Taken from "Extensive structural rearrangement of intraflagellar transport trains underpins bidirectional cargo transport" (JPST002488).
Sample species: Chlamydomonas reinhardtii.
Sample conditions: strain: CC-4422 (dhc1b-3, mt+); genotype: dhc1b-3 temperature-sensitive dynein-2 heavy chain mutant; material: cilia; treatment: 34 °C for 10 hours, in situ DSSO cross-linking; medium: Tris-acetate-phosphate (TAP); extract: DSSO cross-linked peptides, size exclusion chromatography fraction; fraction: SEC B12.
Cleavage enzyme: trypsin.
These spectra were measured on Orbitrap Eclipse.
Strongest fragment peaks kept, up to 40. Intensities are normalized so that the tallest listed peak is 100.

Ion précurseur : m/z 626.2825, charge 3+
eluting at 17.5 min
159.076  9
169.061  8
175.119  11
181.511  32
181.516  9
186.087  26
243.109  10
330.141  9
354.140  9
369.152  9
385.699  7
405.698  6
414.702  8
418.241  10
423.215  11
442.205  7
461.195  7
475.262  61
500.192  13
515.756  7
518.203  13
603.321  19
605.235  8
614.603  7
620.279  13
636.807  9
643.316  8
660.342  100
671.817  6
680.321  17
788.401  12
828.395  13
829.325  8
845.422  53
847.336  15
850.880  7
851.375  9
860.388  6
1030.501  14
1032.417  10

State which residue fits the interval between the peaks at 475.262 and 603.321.
Peak-to-peak difference 128.059; matches glutamine (Q), residue mass 128.059.

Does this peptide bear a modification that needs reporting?
No, none to report.

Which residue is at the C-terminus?
Arginine, i.e. R.

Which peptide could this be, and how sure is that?
SAGGGGMSGGQGQGQGQGGSVR
Posterior probability: 99%
Runners-up: none found

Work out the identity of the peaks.
660.342 [y7], 475.262 [y5], 845.422 [y9], 186.087 [GQ internal], 603.321 [y6], 680.321 [y15^2], 847.336 [b11], 1030.501 [y11], 620.279 [p-H2O^3], 518.203 [b7], 500.192 [b7-H2O], 828.395 [y9-NH3], 788.401 [y8], 175.119 [y1], 423.215 [y9^2], 243.109 [GGQ internal], 418.241 [y4], 1032.417 [b13], 369.152 [b6-H2O], 636.807 [y14^2], 159.076 [b2], 330.141 [b5], 851.375 [y20-NH3^2], 643.316 [y7-NH3], 414.702 [y9-NH3^2], 605.235 [b8], 829.325 [b11-H2O], 850.880 [y20-H2O^2], 515.756 [y11^2], 385.699 [y8-H2O^2]

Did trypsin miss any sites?
Zero.

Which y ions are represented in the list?
y1, y4, y5, y6, y7, y8, y9, y11, y14 and y15.

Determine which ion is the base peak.
m/z 660.342, ion y7, the last 7 residues (GQGGSVR), charge 1+.

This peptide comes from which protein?
RING-type domain-containing protein (CHLRE_16g651400v5, A0A2K3CSW3), residues 2507 to 2528.